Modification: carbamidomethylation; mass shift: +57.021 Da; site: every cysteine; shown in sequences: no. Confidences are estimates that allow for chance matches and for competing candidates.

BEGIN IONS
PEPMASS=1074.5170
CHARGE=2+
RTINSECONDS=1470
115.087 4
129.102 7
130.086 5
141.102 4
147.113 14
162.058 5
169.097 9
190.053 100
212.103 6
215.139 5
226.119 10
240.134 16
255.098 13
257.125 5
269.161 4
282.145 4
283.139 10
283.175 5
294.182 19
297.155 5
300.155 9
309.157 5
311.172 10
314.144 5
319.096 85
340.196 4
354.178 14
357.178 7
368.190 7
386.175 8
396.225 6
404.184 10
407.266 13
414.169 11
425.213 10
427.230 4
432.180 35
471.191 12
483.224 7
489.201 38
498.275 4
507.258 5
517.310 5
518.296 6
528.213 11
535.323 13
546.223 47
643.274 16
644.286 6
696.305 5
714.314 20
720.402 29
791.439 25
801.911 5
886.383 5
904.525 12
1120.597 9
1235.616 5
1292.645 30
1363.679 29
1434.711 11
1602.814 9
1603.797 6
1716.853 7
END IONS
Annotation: 147.113 = y1; 294.182 = y2; 407.266 = y3; 535.323 = y4; 720.402 = y6; 791.439 = y7; 904.525 = y8; 1120.597 = y10; 1235.616 = y11; 1292.645 = y12; 1363.679 = y13; 1434.711 = y14; 1602.814 = y16; 801.911 = y16^2; 1716.853 = y18; 190.053 = b1; 319.096 = b2; 432.180 = b3; 489.201 = b4; 546.223 = b5; 643.274 = b6; 714.314 = b7; 129.102 = y1-H2O; 130.086 = y1-NH3; 517.310 = y4-H2O; 518.296 = y4-NH3; 255.098 = b2-CH4SO; 414.169 = b3-H2O; 471.191 = b4-H2O; 528.213 = b5-H2O; 696.305 = b7-H2O; 162.058 = a1; 404.184 = a3; 141.102 = int(PA-CO); 169.097 = int(PA); 212.103 = int(GGP); 226.119 = int(GPA); 240.134 = int(PAA); 257.125 = int(QQ); 282.145 = int(ELG-H2O); 283.139 = int(GGPA); 297.155 = int(GPAA); 300.155 = int(ELG); 311.172 = int(PAAA); 314.144 = int(GQQ); 357.178 = int(ELGG); 368.190 = int(PAAAG); 427.230 = int(GQQL)
Top candidate: [+42.0106]-M[+15.9949]ELGGPAAAGDTDIAGQQLFK
How sure: secure
PTMs: acetylation on the N-terminus and oxidation on M1
Chemical formula: C92H146N24O33S
Cleavages seen: 18 of 20
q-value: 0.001

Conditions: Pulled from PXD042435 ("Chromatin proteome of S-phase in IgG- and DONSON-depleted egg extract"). Taxonomy: Xenopus laevis. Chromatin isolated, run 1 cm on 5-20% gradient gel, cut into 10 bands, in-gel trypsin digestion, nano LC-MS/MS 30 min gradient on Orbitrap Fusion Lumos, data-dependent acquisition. Recorded for this sample: material: egg extract replicating chromatin; fraction: band 06. Enzyme used for proteolysis: trypsin. The instrument was Orbitrap Fusion Lumos.